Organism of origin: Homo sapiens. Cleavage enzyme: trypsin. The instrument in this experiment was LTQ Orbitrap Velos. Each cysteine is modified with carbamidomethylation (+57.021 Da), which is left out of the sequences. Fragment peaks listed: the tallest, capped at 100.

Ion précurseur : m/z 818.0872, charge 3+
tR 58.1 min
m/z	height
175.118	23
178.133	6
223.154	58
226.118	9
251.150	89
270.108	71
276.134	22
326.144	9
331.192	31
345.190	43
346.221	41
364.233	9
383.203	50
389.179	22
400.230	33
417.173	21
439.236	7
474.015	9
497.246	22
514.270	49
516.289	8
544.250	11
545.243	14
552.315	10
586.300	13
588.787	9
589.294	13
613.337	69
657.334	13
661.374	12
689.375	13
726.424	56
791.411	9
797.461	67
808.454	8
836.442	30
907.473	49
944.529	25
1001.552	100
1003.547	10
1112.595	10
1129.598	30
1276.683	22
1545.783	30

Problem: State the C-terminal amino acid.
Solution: The residue is arginine (R).

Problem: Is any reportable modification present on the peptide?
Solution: The answer is no.

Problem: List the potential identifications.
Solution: HLISTHFAPGDFQGFALVNPQR
Confidence: very high

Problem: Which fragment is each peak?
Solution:
y1	175.118
a2	223.154
PQ internal	226.118
b2	251.150
PGD internal	270.108
FQ internal	276.134
STH internal	326.144
b6++	345.190
b3-H2O	346.221
b3	364.233
y3-NH3	383.203
y3	400.230
PGDF internal	417.173
y4-NH3	497.246
y4	514.270
b5	552.315
b11++	588.787
b11++ M+1	589.294
y5	613.337
a6	661.374
b6	689.375
y6	726.424
y7	797.461
b7	836.442
b8	907.473
y8	944.529
y9	1001.552
y10-NH3	1112.595
y10	1129.598
y11	1276.683
y14	1545.783

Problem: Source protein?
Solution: Basement membrane-specific heparan sulfate proteoglycan core protein (HSPG2, P98160), residues 1342 to 1363.